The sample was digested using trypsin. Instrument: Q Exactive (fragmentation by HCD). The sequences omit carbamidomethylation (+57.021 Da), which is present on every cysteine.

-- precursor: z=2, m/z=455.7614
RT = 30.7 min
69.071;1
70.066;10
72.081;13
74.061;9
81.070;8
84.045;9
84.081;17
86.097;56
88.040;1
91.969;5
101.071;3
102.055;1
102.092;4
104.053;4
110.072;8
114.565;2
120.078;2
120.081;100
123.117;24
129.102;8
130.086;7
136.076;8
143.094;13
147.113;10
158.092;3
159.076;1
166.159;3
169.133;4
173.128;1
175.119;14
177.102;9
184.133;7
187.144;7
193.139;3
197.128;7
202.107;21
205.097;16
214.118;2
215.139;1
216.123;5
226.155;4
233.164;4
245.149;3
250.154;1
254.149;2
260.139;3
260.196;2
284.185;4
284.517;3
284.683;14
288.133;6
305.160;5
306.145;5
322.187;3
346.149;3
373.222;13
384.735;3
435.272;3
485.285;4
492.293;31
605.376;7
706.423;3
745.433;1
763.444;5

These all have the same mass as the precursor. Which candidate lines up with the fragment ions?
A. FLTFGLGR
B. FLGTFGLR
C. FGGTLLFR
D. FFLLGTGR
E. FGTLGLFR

Best fit: E

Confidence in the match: 99%
Peaks accounted for: y1 at 175.119, y2 at 322.187, y3 at 435.272, y4 at 492.293, y5 at 605.376, y6 at 706.423, y7 at 763.444, b2 at 205.097, b3 at 306.145, y1-NH3 at 158.092, y2-NH3 at 305.160, y7-H2O at 745.433, y7-H2O^2 at 373.222, b3-H2O at 288.133, a2 at 177.102, internal-GT at 159.076, internal-TL-CO at 187.144, internal-TL-H2O at 197.128, internal-TL at 215.139, imm. T at 74.061, imm. L/I at 86.097, imm. F at 120.081